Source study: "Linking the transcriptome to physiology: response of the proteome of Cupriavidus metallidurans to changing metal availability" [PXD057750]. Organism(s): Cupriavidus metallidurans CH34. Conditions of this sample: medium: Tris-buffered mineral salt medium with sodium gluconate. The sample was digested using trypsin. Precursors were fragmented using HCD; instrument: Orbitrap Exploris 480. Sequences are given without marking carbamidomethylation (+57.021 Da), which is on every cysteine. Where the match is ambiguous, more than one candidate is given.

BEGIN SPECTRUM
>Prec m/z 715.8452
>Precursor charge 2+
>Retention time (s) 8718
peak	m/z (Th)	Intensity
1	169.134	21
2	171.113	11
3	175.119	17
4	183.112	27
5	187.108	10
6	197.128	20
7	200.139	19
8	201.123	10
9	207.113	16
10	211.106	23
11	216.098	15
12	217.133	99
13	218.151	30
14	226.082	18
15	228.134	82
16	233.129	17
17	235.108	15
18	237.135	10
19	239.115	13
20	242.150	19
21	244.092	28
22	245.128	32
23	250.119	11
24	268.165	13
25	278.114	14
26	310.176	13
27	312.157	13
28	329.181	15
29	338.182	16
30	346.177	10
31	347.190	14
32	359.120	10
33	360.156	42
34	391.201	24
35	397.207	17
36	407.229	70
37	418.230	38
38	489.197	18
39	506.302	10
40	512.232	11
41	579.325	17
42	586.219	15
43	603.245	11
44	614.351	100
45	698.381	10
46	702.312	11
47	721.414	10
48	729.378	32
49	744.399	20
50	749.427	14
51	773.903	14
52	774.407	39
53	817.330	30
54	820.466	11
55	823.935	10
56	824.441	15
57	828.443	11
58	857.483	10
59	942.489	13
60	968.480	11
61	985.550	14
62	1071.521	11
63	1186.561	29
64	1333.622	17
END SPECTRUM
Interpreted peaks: 218.151 (y2), 347.190 (y3), 418.230 (y4), 614.351 (y6), 729.378 (y7), 828.443 (y8), 942.489 (y9), 1071.521 (y10), 1186.561 (y11), 1333.622 (y12), 245.128 (b2), 360.156 (b3), 489.197 (b4), 603.245 (b5), 702.312 (b6), 817.330 (b7), 200.139 (y2-18), 201.123 (y2-17), 329.181 (y3-18), 586.219 (b5-17), 217.133 (a2), 169.134 (PV-28 internal), 171.113 (VA internal), 197.128 (PV internal), 216.098 (EN-28 internal), 226.082 (EN-18 internal), 244.092 (EN internal), 268.165 (PVA internal), 312.157 (VDP internal), 359.120 (DEN internal), 397.207 (PVAE internal)
Rank 1: PFDENVDPVAEAK
Assignment confidence: confident, 99%
Formula: C63H95N15O23; Monoisotopic mass: 1429.6725 Da; Precursor mass error: +2.3 ppm; Bond coverage: 10 of 12; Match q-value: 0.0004; From protein: GTPase Obg (obg, Q1LIQ0); Protein positions: 249-261; Order taken from the database: P8-V9, A12-K13